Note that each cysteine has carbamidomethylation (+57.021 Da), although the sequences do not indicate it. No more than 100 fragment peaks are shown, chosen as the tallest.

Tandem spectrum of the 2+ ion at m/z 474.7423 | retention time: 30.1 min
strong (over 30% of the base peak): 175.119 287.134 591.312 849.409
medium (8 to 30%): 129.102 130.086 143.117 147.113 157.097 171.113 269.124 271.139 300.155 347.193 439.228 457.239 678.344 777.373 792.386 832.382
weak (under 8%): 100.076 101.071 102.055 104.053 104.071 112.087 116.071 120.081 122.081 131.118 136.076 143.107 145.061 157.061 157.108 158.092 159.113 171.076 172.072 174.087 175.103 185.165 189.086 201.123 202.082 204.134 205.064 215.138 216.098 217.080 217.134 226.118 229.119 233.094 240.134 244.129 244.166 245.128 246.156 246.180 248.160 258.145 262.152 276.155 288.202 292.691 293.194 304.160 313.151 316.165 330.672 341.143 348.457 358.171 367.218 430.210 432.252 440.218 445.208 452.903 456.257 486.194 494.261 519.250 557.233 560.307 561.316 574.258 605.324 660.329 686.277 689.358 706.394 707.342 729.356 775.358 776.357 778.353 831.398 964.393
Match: VGNSPFAEK
Estimated probability: 99%
Precursor error: -1.3 ppm
Share of listed intensity explained: 40%
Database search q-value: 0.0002
Protein match: C2 domain-containing protein (AXG93_1783s1160, A0A176VCT9)
Protein's organism: Marchantia polymorpha
Order not fixed by the main ion series: none
Peaks accounted for: 102.055 -> E immonium, 120.081 -> F immonium, 129.102 -> a2, 130.086 -> y1-17, 147.113 -> y1, 157.097 -> b2, 258.145 -> y2-18, 271.139 -> b3, 276.155 -> y2, 316.165 -> internal PFA, 330.672 -> y6-18^2, 341.143 -> b4-17, 347.193 -> y3, 358.171 -> b4, 445.208 -> internal PFAE, 494.261 -> y4, 591.312 -> y5, 660.329 -> y6-18, 678.344 -> y6, 775.358 -> y7-17, 792.386 -> y7, 831.398 -> y8-18, 832.382 -> y8-17, 849.409 -> y8

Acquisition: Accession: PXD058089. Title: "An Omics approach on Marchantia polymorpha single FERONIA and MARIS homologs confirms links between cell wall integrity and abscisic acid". Species: Marchantia polymorpha. Conditions of this sample: run type: fraction series; material: thallus with rhizoids; pooled conditions: Tak-1, Tak-2, Mpfer-1, Mpmri-1; extract: strong cation exchange fractionation; fraction: SCX fraction 6. Cleavage enzyme: trypsin. Instrument and fragmentation method: Q Exactive Plus, HCD.